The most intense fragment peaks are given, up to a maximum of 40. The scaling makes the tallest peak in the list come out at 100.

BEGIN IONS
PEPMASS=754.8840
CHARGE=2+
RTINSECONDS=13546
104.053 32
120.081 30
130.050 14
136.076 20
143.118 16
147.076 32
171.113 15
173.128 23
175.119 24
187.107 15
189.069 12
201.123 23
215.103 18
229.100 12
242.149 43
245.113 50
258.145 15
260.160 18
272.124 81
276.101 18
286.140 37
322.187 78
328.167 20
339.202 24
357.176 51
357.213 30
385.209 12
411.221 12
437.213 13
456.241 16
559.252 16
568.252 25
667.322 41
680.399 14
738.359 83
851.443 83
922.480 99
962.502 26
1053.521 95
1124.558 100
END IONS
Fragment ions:
175.119	y1
322.187	y2
437.213	y3
568.252	y4
667.322	y5
738.359	y6
851.443	y7
922.480	y8
1053.521	y9
1124.558	y10
215.103	b2
272.124	b3
385.209	b4
456.241	b5
187.107	a2
357.213	a4
143.118	int GL-CO
171.113	int GL
242.149	int GLA
286.140	int DGL
357.176	int DGLA
104.053	imm(M)
120.081	imm(F)
Assignment: VDGLAMALAVMDFR [99%]
Modifications: none; Calculated mass: 1507.7527 Da; Precursor error: +0.5 ppm; Matched intensity: 75%; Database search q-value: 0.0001; Neutral mass: 1507.753 Da; Stretches of unproven order: V1-D2

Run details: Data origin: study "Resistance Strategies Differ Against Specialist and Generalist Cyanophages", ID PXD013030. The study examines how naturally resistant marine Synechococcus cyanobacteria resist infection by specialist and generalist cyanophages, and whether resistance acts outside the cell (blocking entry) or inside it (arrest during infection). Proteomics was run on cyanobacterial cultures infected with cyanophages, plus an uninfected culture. Experimental condition: organism: Synechococcus; treatment: cyanophage infection. Protease used: trypsin. Run on Q Exactive, fragmented with HCD.